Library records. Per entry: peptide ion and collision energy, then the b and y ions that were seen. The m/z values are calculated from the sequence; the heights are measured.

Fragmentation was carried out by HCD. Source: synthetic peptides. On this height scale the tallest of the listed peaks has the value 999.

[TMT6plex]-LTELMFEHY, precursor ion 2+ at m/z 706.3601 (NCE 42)
319.140	340	y(2)
343.254	200	b(1)
444.302	150	b(2)
448.183	20	y(3)
573.345	959	b(3)
595.251	10	y(4)
686.429	999	b(4)
817.469	599	b(5)
964.538	140	b(6)
1093.580	70	b(7)

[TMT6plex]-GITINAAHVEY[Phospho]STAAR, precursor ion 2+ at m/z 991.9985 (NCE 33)
175.119	999	y(1)
246.156	220	y(2)
287.192	410	b(1)
317.193	140	y(3)
400.276	859	b(2)
501.323	889	b(3)
504.295	200	b(8)++
505.273	150	y(5)
553.830	180	b(9)++
614.407	559	b(4)
728.450	669	b(5)
748.303	330	y(6)
799.488	559	b(6)
833.906	210	b(13)++
870.525	669	b(7)
877.345	320	y(7)
904.943	240	b(15)++
976.414	480	y(8)
1007.584	669	b(8)
1106.652	200	b(9)
1113.472	789	y(9)
1184.510	529	y(10)
1235.695	250	b(10)
1255.547	370	y(11)
1369.590	490	y(12)
1482.674	180	y(13)
1583.721	430	y(14)
1808.878	240	b(15)

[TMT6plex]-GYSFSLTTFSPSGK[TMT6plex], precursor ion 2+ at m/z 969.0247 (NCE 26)
287.192	110	b(1)
376.276	170	y(1)
433.297	170	y(2)
450.255	260	b(2)
520.329	40	y(3)
537.287	220	b(3)
617.382	999	y(4)
684.355	260	b(4)
704.414	669	y(5)
744.401	10	y(12)++
771.387	260	b(5)
851.482	320	y(6)
884.472	400	b(6)
952.530	340	y(7)
985.519	280	b(7)
1053.578	430	y(8)
1086.567	190	b(8)
1166.662	130	y(9)
1233.635	220	b(9)
1253.694	160	y(10)
1320.667	350	b(10)
1400.762	70	y(11)
1487.794	90	y(12)
1504.752	40	b(12)
1561.774	30	b(13)
1650.858	30	y(13)